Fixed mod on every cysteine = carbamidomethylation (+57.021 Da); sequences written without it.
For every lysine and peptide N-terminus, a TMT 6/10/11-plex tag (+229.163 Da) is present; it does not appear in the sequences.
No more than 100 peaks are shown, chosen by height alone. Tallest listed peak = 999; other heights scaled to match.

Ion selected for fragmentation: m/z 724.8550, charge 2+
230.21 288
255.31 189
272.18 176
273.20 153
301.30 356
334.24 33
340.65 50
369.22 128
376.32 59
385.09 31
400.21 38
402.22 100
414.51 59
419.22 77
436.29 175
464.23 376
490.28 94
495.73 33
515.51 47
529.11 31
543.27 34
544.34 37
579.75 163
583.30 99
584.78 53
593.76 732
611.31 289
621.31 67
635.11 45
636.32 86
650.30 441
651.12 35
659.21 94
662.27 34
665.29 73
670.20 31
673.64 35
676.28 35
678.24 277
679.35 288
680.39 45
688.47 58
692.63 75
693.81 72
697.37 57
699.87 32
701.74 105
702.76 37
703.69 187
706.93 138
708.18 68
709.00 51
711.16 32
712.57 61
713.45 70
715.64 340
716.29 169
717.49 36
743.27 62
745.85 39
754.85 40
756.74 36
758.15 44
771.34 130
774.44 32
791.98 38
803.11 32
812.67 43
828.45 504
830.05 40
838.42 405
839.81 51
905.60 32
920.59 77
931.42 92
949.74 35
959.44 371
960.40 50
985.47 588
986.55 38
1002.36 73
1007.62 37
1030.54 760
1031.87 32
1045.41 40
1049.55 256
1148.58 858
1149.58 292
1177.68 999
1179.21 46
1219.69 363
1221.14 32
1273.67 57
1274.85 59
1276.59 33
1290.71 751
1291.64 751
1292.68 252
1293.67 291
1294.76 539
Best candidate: AYFCGMAFPR
P(correct): 0.99
Mods: only the fixed ones
Precursor mass error: +0.8 ppm
Bond coverage: 8 of 9
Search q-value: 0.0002
Source protein: Cathepsin B5 cysteine protease (PAPYR_2296, A0ABQ8UQ22)
Location: 331-340
Organism: Paratrimastix pyriformis
Precursor neutral mass: 1447.695 Da
Labelled peaks: y2 = 272.18, y3 = 419.22, y4 = 490.28, y5 = 621.31, y6 = 678.24, y7 = 838.42, y8 = 985.47, y9 = 1148.58, b1 = 301.30, b2 = 464.23, b3 = 611.31, b4 = 771.34, b5 = 828.45, b6 = 959.44, b7 = 1030.54, b8 = 1177.68, y3-NH3 = 402.22, a2 = 436.29, a3 = 583.30, precursor-H2O^2+ = 715.64, b6 isotope = 960.40, y8 isotope = 986.55, y9 isotope = 1149.58

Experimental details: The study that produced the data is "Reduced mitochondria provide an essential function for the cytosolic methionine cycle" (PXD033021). This sample is of Paratrimastix pyriformis origin. Experimental condition: material: cells; tmt channels: differential centrifugation subcellular fractions (LOPIT). Digestion of the proteins employed trypsin. Fragment spectra were generated by CID and measured on Orbitrap Fusion. Fragments were measured at unit resolution, so match them within 0.5 m/z.